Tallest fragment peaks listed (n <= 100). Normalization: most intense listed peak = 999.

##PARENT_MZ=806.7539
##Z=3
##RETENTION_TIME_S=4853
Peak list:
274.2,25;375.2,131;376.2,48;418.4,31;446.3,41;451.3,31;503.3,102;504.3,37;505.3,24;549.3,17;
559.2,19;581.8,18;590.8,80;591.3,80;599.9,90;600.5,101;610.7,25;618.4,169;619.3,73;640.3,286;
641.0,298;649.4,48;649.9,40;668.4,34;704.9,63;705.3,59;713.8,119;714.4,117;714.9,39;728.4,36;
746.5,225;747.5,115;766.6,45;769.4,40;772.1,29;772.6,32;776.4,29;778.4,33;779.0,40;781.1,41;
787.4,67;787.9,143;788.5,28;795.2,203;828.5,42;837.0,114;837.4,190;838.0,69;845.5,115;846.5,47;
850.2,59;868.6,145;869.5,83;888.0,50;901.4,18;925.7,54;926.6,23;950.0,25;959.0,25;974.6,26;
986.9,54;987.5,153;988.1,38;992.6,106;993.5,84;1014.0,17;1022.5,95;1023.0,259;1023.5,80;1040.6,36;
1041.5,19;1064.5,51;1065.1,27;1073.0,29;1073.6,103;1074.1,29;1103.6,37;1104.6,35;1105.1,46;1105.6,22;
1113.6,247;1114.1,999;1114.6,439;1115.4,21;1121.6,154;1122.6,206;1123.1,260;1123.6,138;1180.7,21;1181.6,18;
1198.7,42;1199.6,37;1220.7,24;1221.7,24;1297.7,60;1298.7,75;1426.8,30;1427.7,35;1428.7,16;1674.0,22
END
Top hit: (tmtpro)-LSYTVGDGTVEFVQDGATVR
Estimated confidence: 0.99
Elemental formula: C100[13C]7H169N25[15N]2O36; Calculated monoisotopic mass: 2417.2399 Da; Matched intensity: 51%; Measured neutral mass: 2417.240 Da; Stretches of unproven order: S2-Y3, G8-T9
Peak annotations: y2 at 274.2, y3 at 375.2, y3 iso1 at 376.2, b1 at 418.4, y4 at 446.3, y5 at 503.3, y5 iso1 at 504.3, b9^2+ at 599.9, y6 at 618.4, y6 iso1 at 619.3, a3 or b10-H2O^2+ at 640.3, b10^2+ at 649.4, b3 at 668.4, b11-H2O^2+ at 704.9, b11^2+ at 713.8, y7-H2O at 728.4, y7 at 746.5, b4 at 769.4, b12-H2O^2+ at 778.4, b13^2+ at 837.0, y8 at 845.5, y8 iso1 at 846.5, b5 at 868.6, b5 iso1 at 869.5, b6 at 925.7, b6 iso1 at 926.6, y9-H2O at 974.6, y9 at 992.6, y9 iso1 at 993.5, b17^2+ at 1023.0, b7 at 1040.6, b7 iso1 at 1041.5, y10-H2O at 1103.6, b19-H2O^2+ at 1114.1, y10 at 1121.6, b19^2+ at 1123.1, b9-H2O at 1180.7, b9-H2O iso1 at 1181.6, b9 at 1198.7, b9 iso1 at 1199.6, y11 at 1220.7, b10 at 1297.7, b11 at 1426.8

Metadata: The sample analysed here came from Streptomyces formicae. The enzyme used for digestion was trypsin. The instrument in this experiment was Orbitrap Eclipse; ions were fragmented by CID. MS2 resolution: low (0.5 m/z tolerance).